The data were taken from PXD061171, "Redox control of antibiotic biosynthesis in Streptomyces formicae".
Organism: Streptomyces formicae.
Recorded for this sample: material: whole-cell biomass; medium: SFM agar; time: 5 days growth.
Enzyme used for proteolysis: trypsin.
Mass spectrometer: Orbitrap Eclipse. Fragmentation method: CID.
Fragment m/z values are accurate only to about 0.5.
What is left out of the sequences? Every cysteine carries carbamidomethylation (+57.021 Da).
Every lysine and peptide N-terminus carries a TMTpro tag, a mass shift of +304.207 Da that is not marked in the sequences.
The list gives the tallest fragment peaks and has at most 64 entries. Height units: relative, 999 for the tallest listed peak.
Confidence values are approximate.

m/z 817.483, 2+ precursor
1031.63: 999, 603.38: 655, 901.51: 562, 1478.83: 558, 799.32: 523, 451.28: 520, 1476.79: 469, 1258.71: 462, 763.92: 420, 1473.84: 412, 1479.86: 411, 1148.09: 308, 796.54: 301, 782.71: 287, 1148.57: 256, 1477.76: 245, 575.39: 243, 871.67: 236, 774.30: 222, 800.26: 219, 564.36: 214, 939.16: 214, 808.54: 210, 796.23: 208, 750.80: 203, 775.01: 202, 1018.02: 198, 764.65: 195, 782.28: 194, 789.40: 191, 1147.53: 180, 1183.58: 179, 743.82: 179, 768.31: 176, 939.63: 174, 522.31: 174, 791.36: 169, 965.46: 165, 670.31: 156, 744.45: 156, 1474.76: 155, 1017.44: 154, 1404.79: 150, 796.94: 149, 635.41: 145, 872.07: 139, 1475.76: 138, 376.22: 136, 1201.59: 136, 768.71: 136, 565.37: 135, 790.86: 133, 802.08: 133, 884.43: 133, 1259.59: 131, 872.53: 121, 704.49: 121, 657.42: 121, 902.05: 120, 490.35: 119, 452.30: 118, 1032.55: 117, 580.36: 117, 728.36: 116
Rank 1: AGGIPALLGELYR
Certainty: 0.65
Could also be: AGGIPAILGELYR 0.30
Mass alone cannot separate the I and L versions.
Measured neutral mass: 1632.951 Da
Peak annotations (best match):
451.28: y3
580.36: y4
1031.63: y9
1201.59: y11
1258.71: y12
376.22: b1
490.35: b3
603.38: b4
884.43: b7
575.39: a4
808.54: prec-H2O^2
452.30: y3 iso1
1032.55: y9 iso1
1259.59: y12 iso1